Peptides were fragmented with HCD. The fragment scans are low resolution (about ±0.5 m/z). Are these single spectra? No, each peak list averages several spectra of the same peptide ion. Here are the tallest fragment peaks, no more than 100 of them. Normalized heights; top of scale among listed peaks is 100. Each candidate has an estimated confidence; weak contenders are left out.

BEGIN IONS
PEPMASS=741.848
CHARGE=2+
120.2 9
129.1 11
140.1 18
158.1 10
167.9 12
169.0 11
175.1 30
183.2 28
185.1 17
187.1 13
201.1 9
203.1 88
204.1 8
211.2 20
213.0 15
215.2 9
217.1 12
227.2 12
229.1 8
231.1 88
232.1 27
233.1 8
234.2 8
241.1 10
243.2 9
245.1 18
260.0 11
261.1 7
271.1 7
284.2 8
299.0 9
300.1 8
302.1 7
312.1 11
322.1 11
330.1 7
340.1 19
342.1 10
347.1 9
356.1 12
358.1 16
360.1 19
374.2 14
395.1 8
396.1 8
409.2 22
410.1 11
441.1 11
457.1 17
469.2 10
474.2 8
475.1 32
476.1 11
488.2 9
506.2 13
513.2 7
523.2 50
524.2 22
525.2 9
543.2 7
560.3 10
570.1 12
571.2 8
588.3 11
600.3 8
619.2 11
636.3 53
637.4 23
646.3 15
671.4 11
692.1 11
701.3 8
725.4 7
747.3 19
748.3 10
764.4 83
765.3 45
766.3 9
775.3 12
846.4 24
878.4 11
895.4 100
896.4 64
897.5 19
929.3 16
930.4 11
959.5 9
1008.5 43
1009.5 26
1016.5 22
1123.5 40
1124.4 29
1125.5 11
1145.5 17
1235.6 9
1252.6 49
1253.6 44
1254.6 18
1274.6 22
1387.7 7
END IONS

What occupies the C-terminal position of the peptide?
It is arginine (R).

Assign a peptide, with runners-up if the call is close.
TEEDLMQINSFR - near certain

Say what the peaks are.
895.4 [y7] | 231.1 [b2] | 203.1 [a2] | 764.4 [y6] | 896.4 [y7 13C] | 636.3 [y5] | 523.2 [y4] | 1252.6 [y10] | 765.3 [y6 13C] | 1253.6 [y10 13C] | 1008.5 [y8] | 1123.5 [y9] | 475.1 [b4] | 175.1 [y1] | 1124.4 [y9 13C] | 1009.5 [y8 13C] | 637.4 [y5 13C] | 409.2 [y3] | 524.2 [y4 13C] | 747.3 [y6-17] | 360.1 [b3] | 457.1 [b4-18] | 213.0 [b2-18] | 506.2 [y4-17] | 570.1 [b5-18] | 476.1 [b4 13C] | 878.4 [y7-17] | 322.1 [y2] | 588.3 [b5] | 560.3 [a5] | 748.3 [y6-17 13C] | 342.1 [b3-18] | 120.2 [immonium F] | 1235.6 [y10-17] | 701.3 [b6-18]

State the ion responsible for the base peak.
m/z: 895.4 | Ion: y7 | Description: the last 7 residues (MQINSFR), charge 1+

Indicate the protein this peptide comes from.
DNA-directed RNA polymerase subunit alpha (rpoA, P09562), residues 302 to 313.

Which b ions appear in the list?
b2, b3, b4 and b5.